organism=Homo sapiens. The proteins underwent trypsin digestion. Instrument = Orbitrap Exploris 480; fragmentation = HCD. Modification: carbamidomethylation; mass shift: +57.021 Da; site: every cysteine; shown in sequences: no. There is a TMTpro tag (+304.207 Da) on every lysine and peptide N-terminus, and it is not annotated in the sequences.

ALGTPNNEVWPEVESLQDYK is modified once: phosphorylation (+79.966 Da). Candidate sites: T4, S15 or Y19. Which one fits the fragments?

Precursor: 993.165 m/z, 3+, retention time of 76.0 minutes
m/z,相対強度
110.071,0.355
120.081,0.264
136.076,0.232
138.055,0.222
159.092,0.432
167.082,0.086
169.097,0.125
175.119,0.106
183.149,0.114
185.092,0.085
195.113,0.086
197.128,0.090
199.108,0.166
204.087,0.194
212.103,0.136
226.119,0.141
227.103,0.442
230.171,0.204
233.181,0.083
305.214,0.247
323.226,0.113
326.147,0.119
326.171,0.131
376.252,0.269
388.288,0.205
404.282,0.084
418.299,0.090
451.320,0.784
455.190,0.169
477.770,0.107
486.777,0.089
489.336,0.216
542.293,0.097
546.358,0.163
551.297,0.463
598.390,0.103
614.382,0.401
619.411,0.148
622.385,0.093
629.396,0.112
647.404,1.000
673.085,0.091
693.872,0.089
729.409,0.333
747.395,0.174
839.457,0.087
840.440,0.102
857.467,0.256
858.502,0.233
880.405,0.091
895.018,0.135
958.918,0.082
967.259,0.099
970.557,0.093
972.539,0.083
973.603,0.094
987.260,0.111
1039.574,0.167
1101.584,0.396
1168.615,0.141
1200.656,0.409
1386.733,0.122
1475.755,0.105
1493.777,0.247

The modification lies on S15, hence ALGTPNNEVWPEVES(+79.97)LQDYK. Modification at S15 explains y2 at 614.382, y3 at 729.409 and y4 at 857.467; modification at Y19 does not. Compatible with b4 at 647.404, b8 at 1101.584 and b9 at 1200.656: S15. Not compatible: T4.

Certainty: 0.99
Peaks accounted for:
| m/z | ion |
|---|---|
| 136.076 | immonium Y |
| 159.092 | immonium W |
| 199.108 | int(TP) |
| 212.103 | int(PN) |
| 227.103 | int(PE) |
| 305.214 | cleaved tag |
| 326.147 | int(PNN) |
| 326.171 | int(PEV) |
| 376.252 | b1 |
| 451.320 | y1 |
| 455.190 | int(PNNE) |
| 489.336 | b2 |
| 546.358 | b3 |
| 614.382 | y2 |
| 619.411 | a4 |
| 629.396 | b4-H2O |
| 647.404 | b4 |
| 729.409 | y3 |
| 747.395 | y10-H3PO4 2+ |
| 839.457 | y4-H2O |
| 840.440 | y4-NH3 |
| 857.467 | y4 |
| 858.502 | b6 |
| 970.557 | y5 |
| 972.539 | b7 |
| 1039.574 | y6-H3PO4 |
| 1101.584 | b8 |
| 1168.615 | y7-H3PO4 |
| 1200.656 | b9 |
| 1386.733 | b10 |
| 1493.777 | y10-H3PO4 |